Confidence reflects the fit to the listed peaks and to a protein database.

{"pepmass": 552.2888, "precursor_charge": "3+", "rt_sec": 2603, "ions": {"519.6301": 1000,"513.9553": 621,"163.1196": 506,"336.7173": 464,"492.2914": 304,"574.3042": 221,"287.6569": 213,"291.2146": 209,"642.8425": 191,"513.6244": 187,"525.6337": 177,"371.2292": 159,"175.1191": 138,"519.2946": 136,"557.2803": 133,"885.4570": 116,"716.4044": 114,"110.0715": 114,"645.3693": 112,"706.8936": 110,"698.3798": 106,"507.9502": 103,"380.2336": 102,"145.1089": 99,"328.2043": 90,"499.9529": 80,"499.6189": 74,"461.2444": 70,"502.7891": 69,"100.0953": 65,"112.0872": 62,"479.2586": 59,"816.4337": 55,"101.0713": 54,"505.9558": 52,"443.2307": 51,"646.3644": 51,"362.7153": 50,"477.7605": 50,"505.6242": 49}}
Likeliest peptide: [iTRAQ4plex]-SRADLES[Phospho]PQRK[iTRAQ4plex] (prob. 90%)
Intensity explained: 49%
Protein: Krueppel-like factor 13 (Klf13, Q9JJZ6)
Position in protein: 157-167
Taxon: Mus musculus
Precursor neutral mass: 1653.845 Da
Fragment matches: {"p-98^3": 519.6301, "y4^2": 336.7173, "y7-98^2": 492.2914, "b4": 574.3042, "b4^2": 287.6569, "y1": 291.2146, "y5-98^2": 371.2292, "b4-17": 557.2803, "b7-98": 885.4570, "tag ion": 145.1089, "y4-17^2": 328.2043, "imm(R-17)": 112.0872, "b6": 816.4337, "imm(Q)": 101.0713, "b7-98^2": 443.2307}

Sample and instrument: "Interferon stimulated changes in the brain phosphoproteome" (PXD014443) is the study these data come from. Sampled organism(s): Mus musculus. The study asks how type I interferon (IFN-α) changes protein phosphorylation in the brain. Primary mouse microglia and astrocytes were treated with IFN-α for 0, 5, 15 and 30 min, and cerebella of transgenic GIFN39 mice with brain-targeted IFN-α production were compared with wild-type mice. Conditions were multiplexed with isobaric labels, and peptides were split into phospho-enriched and non-phosphorylated populations with HILIC fractionation. Experimental condition: material: primary astrocytes; extract: singly phosphorylated peptides; fraction: 2. Digestion was done with trypsin. Instrument | Q Exactive.